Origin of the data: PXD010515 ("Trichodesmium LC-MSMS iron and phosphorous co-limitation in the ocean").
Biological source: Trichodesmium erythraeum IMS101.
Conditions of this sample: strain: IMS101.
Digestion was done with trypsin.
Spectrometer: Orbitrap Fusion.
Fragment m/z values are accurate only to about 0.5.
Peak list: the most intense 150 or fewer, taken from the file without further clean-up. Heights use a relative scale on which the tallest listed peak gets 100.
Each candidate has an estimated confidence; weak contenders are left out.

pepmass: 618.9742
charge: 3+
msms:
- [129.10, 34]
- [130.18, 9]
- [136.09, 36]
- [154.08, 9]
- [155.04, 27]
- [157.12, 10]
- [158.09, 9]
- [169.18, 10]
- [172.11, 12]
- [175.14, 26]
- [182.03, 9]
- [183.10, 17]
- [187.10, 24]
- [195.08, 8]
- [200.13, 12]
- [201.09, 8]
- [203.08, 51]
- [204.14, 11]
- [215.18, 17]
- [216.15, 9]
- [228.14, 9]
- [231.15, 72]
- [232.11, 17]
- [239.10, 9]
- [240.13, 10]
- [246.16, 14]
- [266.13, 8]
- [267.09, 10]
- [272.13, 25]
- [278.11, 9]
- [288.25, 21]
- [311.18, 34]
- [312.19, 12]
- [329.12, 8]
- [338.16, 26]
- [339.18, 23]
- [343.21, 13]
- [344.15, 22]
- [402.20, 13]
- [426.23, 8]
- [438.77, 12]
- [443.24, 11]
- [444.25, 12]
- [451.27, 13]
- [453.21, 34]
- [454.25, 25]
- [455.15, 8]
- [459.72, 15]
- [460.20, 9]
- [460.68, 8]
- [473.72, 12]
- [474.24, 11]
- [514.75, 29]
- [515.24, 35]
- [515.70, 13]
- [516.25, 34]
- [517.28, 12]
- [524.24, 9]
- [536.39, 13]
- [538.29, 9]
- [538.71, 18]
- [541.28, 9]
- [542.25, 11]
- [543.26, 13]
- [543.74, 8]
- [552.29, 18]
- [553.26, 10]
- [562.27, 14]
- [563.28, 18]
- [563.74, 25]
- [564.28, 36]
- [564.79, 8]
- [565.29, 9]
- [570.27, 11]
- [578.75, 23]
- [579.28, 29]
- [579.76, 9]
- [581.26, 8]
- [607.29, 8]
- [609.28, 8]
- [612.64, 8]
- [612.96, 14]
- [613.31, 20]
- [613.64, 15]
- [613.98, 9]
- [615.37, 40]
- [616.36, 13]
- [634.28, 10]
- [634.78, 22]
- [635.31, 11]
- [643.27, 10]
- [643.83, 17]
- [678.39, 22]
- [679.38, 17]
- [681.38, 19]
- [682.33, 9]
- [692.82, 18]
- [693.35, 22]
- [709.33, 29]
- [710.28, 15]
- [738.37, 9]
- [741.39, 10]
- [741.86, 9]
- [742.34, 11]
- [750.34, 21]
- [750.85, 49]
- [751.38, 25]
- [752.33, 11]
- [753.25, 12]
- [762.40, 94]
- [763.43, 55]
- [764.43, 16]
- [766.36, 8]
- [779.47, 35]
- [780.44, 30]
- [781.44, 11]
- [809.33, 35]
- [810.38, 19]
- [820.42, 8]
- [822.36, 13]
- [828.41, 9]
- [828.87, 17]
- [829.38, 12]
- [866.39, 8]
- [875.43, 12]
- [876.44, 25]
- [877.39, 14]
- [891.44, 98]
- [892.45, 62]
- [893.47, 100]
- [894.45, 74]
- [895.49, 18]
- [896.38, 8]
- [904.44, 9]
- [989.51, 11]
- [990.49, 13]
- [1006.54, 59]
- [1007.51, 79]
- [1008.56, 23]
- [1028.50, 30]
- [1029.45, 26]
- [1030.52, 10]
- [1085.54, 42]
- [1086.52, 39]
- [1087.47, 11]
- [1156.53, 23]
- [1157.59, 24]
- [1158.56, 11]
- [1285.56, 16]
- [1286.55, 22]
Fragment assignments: y1 = 175.14; y2 = 288.25; y3 = 402.20; y4 = 516.25; y5 = 615.37; y6 = 762.40; y7 = 891.44; y8 = 1028.50; y8^2 = 515.24; y9 = 1085.54; y9^2 = 543.26; y10 = 1156.53; y10^2 = 578.75; y11 = 1285.56; y11^2 = 643.27; y12^2 = 692.82; y13^2 = 750.85; y15^2 = 828.41; b2 = 200.13; b6 = 570.27; y1-18 = 157.12; b2-18 = 182.03; b2-17 = 183.10; b3-18 = 239.10; b4-18 = 338.16; b5-18 = 453.21; b6-18 = 552.29; a2 = 172.11; y4 isotope = 517.28; y5 isotope = 616.36; y6 isotope = 763.43; y7 isotope = 892.45
Proposed sequence: QAGVDVEAGHEFVNNIR
Est. probability: 99%
Modified residues: none; Precursor error: -0.7 ppm; Backbone bonds with an ion: 14 of 16; Observed mass: 1853.901 Da; Residues whose order the peaks leave open: Q1-A2, G3-V4